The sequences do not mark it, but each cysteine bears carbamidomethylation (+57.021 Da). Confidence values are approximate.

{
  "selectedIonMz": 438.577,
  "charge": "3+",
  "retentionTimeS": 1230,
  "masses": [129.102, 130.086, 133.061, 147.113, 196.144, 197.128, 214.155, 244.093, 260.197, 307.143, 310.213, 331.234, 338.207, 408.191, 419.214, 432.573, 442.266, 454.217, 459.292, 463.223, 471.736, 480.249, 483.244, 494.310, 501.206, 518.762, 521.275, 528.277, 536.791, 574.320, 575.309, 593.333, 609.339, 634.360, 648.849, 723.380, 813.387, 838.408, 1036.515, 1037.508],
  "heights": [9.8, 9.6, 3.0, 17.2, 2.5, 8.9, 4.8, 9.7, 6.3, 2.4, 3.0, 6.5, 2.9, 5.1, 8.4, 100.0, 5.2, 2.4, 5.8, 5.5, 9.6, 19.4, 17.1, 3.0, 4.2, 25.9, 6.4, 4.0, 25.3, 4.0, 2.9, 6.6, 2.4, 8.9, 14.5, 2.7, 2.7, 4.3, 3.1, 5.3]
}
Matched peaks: 147.113 y(1), 260.197 y(2), 331.234 y(3), 459.292 y(4), 574.320 y(5), 480.249 y(8)^2, 536.791 y(9)^2, 593.333 y(10)^2, 129.102 y(1)-18, 130.086 y(1)-17, 442.266 y(4)-17, 471.736 y(8)-17^2, 528.277 y(9)-17^2, 338.207 b(3)-17, 494.310 b(4)-17, 609.339 b(5)-17, 723.380 b(6)-17, 838.408 b(7)-17, 419.214 b(7)-18^2, 483.244 b(8)-18^2, 1036.515 b(9)-18, 1037.508 b(9)-17, 518.762 b(9)-18^2, 575.309 b(10)-18^2, 214.155 a(2), 432.573 p-18^3, 244.093 internal DQ, 501.206 internal RDND
Proposed peptide: QLIRDNDQAIK
How sure: 99%
Runners-up: nothing close
Theoretical neutral mass: 1312.7099 Da
Bond coverage: 8 of 10
Observed mass: 1312.709 Da

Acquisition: Sample conditions: run type: standard. Fragmentation | HCD. No biological sample was used; the peptides were synthesised.